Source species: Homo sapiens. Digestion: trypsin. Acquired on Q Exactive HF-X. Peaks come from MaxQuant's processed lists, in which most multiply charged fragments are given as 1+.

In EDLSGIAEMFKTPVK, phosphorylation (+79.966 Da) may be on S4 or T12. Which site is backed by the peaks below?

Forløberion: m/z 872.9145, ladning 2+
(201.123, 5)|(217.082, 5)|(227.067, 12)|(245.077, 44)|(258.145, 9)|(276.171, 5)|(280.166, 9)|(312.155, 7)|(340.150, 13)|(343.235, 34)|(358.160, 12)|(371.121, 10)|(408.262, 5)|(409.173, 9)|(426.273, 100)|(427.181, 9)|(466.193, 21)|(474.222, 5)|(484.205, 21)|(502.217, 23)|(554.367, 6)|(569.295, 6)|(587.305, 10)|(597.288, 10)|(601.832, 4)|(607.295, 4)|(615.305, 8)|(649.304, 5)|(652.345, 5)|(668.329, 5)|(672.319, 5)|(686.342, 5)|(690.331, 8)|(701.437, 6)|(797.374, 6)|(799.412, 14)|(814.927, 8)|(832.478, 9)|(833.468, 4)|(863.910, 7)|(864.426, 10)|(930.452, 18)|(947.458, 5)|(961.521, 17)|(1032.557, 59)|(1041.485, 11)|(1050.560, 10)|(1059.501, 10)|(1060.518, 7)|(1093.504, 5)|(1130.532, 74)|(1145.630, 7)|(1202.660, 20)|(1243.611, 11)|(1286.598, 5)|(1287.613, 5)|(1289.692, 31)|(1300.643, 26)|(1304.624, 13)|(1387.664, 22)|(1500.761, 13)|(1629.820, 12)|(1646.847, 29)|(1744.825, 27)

The observation of b5 at 502.217, y9 at 1130.532 and y11 at 1300.643 is consistent with T12 and inconsistent with S4. The modified site is T12, giving EDLSGIAEMFKT[Phospho]PVK.

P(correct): 0.99
Labelled peaks: int(LS) (201.123) | a2 (217.082) | b2-H2O (227.067) | b2 (245.077) | int(LSG) (258.145) | int(FK) (276.171) | b3-H2O (340.150) | y3 (343.235) | b3 (358.160) | y4-H3PO4 (426.273) | b4-H2O (427.181) | a5 (474.222) | b5-H2O (484.205) | b5 (502.217) | y5-H3PO4 (554.367) | a6 (587.305) | b6-H2O (597.288) | y11-H3PO4^2 (601.832) | b6 (615.305) | y5 (652.345) | b7-H2O (668.329) | b7 (686.342) | y6-H3PO4 (701.437) | b8-H2O (797.374) | y6 (799.412) | y7-H3PO4 (832.478) | precursor-H2O^2 (863.910) | y7 (930.452) | y8-H3PO4 (961.521) | y9-H3PO4 (1032.557) | y8-H2O (1041.485) | y8 (1059.501) | b10 (1093.504) | y9 (1130.532) | y10-H3PO4 (1145.630) | y11-H3PO4 (1202.660) | y10 (1243.611) | y12-H3PO4 (1289.692) | y11 (1300.643) | b12-H3PO4 (1304.624) | y12 (1387.664) | y13 (1500.761) | precursor (1744.825)